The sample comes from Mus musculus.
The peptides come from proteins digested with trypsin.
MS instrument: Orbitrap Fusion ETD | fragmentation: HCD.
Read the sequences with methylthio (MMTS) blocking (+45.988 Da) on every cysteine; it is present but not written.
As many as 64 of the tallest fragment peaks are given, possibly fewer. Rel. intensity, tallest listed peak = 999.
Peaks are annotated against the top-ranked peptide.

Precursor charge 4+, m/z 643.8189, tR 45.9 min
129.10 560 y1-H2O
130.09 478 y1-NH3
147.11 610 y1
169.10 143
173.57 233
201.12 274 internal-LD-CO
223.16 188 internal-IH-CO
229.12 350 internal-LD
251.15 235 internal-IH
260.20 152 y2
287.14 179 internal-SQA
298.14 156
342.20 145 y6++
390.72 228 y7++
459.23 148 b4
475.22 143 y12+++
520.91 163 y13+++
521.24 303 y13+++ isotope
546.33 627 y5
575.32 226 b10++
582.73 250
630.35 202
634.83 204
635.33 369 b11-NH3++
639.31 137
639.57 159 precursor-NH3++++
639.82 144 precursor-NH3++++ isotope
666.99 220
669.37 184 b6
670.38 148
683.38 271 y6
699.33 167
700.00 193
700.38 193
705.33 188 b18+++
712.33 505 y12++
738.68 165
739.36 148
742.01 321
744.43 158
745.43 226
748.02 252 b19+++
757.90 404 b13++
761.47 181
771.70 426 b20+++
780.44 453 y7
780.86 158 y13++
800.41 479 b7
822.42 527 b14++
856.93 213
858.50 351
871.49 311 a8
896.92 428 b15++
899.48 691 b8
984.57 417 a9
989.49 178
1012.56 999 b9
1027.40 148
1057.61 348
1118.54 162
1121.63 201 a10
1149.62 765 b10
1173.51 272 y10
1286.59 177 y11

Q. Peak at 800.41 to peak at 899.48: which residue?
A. Delta = 99.07; match: valine (V) (residue mass 99.07).

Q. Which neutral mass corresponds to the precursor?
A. 2571.246 Da, where the mass equals 4 times (m/z − 1.00728).

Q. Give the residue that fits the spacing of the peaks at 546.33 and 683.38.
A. Subtraction gives 137.05, which matches the residue mass of histidine (H) (137.06).

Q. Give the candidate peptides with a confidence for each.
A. TSNRPLMVIHHLDECPHSQALK
Probability correct: 0.99
Lower-ranked matches: none in contention

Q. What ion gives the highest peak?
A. m/z 1012.56 is identified as b9, representing the first 9 residues (TSNRPLMVI), charge 1+.

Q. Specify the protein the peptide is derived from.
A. Anterior gradient protein 2 homolog (Agr2, O88312), residues 67 to 88.